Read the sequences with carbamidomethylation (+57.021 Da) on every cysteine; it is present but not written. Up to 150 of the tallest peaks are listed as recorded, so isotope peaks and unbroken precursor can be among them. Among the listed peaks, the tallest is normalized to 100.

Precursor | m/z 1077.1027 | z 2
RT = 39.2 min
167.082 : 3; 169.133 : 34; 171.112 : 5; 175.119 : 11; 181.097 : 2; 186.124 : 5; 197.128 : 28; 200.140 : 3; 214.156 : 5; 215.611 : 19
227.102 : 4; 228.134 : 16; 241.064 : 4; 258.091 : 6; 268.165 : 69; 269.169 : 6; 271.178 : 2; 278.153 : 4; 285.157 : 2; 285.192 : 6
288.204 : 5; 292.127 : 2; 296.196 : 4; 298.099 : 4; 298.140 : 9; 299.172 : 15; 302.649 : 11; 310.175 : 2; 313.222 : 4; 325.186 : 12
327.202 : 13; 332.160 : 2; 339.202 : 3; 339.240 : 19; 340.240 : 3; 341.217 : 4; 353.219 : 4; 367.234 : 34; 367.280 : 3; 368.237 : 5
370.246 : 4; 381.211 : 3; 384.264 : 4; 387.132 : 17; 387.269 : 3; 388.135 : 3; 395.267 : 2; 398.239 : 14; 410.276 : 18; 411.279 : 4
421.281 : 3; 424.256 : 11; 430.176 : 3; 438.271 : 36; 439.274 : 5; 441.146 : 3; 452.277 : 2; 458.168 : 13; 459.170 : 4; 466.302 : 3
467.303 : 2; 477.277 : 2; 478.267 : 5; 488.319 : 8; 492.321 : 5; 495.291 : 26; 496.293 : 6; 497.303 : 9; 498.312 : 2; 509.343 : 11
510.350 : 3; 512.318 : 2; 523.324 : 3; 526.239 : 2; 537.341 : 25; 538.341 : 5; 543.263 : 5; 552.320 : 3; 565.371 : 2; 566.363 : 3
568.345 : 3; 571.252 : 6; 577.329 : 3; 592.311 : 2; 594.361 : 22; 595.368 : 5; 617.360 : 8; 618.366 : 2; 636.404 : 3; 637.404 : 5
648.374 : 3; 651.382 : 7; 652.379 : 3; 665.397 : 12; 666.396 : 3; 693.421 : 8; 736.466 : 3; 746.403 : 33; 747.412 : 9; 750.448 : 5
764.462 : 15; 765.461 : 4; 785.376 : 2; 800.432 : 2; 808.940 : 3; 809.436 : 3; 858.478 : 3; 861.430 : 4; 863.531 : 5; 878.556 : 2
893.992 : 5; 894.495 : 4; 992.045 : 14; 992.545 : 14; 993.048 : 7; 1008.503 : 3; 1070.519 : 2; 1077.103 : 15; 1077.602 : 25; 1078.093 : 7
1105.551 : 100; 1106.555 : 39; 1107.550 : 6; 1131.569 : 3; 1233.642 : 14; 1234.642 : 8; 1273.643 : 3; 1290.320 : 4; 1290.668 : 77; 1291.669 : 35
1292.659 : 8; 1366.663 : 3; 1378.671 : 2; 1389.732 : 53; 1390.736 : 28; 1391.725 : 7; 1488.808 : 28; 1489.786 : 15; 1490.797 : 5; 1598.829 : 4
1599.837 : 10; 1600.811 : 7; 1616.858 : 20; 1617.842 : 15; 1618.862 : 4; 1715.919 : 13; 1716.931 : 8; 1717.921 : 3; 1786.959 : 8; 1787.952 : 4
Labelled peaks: 175.119 y1, 288.204 y2, 387.269 y3, 488.319 y4, 617.360 y5, 746.403 y6, 861.430 y7, 1008.503 y8, 1105.551 y9, 1233.642 y10, 1290.668 y11, 1389.732 y12, 1488.808 y13, 1616.858 y14, 808.940 y14^2+, 1715.919 y15, 858.478 y15^2+, 1786.959 y16, 893.992 y16^2+, 992.045 y18^2+, 171.112 b2, 268.165 b3, 367.234 b4, 438.271 b5, 537.341 b6, 665.397 b7, 764.462 b8, 863.531 b9, 271.178 y2-NH3, 370.246 y3-NH3, 1273.643 y11-NH3, 1598.829 y14-H2O, 1599.837 y14-NH3, 800.432 y14-NH3^2+, 648.374 b7-NH3, 339.240 a4, 410.276 a5, 509.343 a6, 637.404 a7, 736.466 a8, 1077.103 prec^2+, 169.133 int(PV-CO), 186.124 int(GK), 197.128 int(PV), 200.140 int(VQ-CO), 228.134 int(VQ), 285.192 int(VGK), 299.172 int(AVQ), 327.202 int(VQV), 398.239 int(VAVQ), 495.291 int(PVAVQ), 594.361 int(PVAVQV), 269.169 b3 M+1, 340.240 a4 M+1, 368.237 b4 M+1, 411.279 a5 M+1, 439.274 b5 M+1, 496.293 int(PVAVQ) M+1, 510.350 a6 M+1, 538.341 b6 M+1, 595.368 int(PVAVQV) M+1, 618.366 y5 M+1, 666.396 b7 M+1, 747.412 y6 M+1, 765.461 b8 M+1, 809.436 y14^2+ M+1, 894.495 y16^2+ M+1, 992.545 y18^2+ M+1, 993.048 y18^2+ M+2, 1077.602 prec^2+ M+1, 1106.555 y9 M+1, 1107.550 y9 M+2, 1234.642 y10 M+1, 1291.669 y11 M+1, 1390.736 y12 M+1, 1716.931 y15 M+1, 1717.921 y15 M+2, 1787.952 y16 M+1
Top candidate: GLPVAVQVVGKPFDEETVLR
Confidence: very strong
PTMs: none | Elemental formula: C98H161N25O29 | Calculated mass: 2152.1892 Da | Matched intensity: 76% | Bond coverage: 18 of 19 | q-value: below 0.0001 | Protein: Fatty acid amide hydrolase 1 (EmuJ_000743700, A0A068YC55) | Position in protein: 562-581

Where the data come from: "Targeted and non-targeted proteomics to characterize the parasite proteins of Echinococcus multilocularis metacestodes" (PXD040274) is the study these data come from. The sample analysed here came from Echinococcus multilocularis. Experimental condition: material: metacestode vesicle tissue; method: nanoLC C18, Q Exactive, data-dependent label-free. The digesting enzyme was trypsin. The fragmentation method was HCD.